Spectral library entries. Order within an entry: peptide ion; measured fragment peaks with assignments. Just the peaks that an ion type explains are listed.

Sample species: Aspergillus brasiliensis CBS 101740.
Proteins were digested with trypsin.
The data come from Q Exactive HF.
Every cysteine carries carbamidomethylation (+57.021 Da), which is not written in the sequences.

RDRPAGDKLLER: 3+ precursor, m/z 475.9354
129.066 | 186 internal AG
175.119 | 1000 y1
214.622 | 123 b3²⁺
376.179 | 120 b7-NH3²⁺
384.688 | 404 b7²⁺
417.247 | 136 y3
470.258 | 420 precursor-NH3³⁺
530.327 | 181 y4
626.340 | 270 b11²⁺
635.354 | 143 y11²⁺
658.423 | 128 y5
Estimated confidence: 99%

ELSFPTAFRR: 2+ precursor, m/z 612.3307
86.097 | 206 immonium L/I
102.055 | 90 a1
112.087 | 111 immonium R-NH3
120.081 | 448 immonium F
175.119 | 514 y1
215.139 | 599 a2
225.123 | 177 b2-H2O
243.133 | 257 b2
312.154 | 415 b3-H2O
330.167 | 194 b3
365.702 | 226 y6-NH3²⁺
374.216 | 579 y6²⁺
439.239 | 65 y7-NH3²⁺
447.749 | 298 y7²⁺
459.225 | 53 b4-H2O
491.268 | 233 y8²⁺
532.293 | 55 y4-NH3
547.809 | 493 y9²⁺
573.312 | 137 internal PTAFR
603.324 | 1000 precursor-H2O²⁺
633.344 | 76 y5-NH3
650.368 | 80 y5
730.400 | 602 y6-NH3
747.423 | 495 y6
877.461 | 75 y7-NH3
894.485 | 65 y7
964.500 | 210 y8-NH3
981.523 | 120 y8
1049.534 | 82 b9
Estimated confidence: 99%